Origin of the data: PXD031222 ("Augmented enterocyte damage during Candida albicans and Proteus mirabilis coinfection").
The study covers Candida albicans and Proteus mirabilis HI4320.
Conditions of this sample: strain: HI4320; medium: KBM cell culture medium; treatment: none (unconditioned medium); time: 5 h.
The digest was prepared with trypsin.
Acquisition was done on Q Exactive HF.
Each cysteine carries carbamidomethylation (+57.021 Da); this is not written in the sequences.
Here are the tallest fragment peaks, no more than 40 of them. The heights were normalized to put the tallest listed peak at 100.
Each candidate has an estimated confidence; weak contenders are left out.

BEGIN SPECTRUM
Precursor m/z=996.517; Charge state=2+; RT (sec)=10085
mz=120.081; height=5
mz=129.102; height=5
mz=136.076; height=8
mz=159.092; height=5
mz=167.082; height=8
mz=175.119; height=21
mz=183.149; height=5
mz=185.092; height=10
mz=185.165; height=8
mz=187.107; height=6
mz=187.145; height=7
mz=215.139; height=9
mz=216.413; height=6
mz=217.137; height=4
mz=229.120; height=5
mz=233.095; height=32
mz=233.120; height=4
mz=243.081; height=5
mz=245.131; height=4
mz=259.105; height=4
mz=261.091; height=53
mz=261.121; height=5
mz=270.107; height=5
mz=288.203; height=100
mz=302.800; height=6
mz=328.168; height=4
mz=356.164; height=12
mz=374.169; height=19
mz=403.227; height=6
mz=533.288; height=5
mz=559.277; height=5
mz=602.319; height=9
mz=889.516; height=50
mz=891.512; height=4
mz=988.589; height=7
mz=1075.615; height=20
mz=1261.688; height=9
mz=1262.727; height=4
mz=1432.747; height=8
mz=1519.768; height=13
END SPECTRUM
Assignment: EMLVSGNWSVPYLLDIR (prob. 99%)
Chemical formula: C91H142N22O26S
Calculated monoisotopic mass: 1991.0186 Da
Intensity explained: 80%
Backbone bonds with an ion: 11 of 16
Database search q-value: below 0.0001
Taxon: Proteus mirabilis
Residues whose order the peaks leave open: E1-M2, G6-N7, P11-L14
Annotation:
136.076  immonium Y
159.092  immonium W
175.119  y1
187.107  int(VS)
217.137  int(ML-CO)
229.120  int(LD)
233.095  a2
243.081  b2-H2O
245.131  int(ML)
259.105  int(SGN)
261.091  b2
261.121  int(PY)
288.203  y2
356.164  b3-H2O
374.169  b3
403.227  y3
602.319  int(PYLLD)
889.516  y7
988.589  y8
1075.615  y9
1261.688  y10
1432.747  y12
1519.768  y13